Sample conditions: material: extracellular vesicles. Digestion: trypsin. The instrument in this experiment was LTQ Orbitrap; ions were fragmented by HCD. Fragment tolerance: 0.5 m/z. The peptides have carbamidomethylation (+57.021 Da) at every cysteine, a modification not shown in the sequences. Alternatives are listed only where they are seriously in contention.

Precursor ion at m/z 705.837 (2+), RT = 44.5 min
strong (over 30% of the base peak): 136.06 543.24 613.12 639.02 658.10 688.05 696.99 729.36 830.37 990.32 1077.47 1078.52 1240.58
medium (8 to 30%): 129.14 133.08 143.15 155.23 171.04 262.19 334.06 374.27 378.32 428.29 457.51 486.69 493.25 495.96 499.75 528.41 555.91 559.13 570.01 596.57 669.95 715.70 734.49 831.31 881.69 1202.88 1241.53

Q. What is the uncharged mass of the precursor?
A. Mass (neutral) 1409.659 Da, computed as (m/z − 1.00728) × 2.

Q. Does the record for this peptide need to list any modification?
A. None.

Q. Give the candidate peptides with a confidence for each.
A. AVYSCTGEPALSR
Match probability: 0.99
Close rivals: none close

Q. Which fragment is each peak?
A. {"y2": 262.19, "y5": 543.24, "y7": 729.36, "y8": 830.37, "y9": 990.32, "y9²⁺": 495.96, "y10": 1077.47, "y11": 1240.58, "b2": 171.04, "b3": 334.06, "y4-H2O": 428.29, "y9-H2O²⁺": 486.69, "a2": 143.15, "precursor-H2O²⁺": 696.99, "imm(Y)": 136.06, "y8 M+1": 831.31, "y10 M+1": 1078.52, "y11 M+1": 1241.53}

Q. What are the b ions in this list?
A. b2 and b3.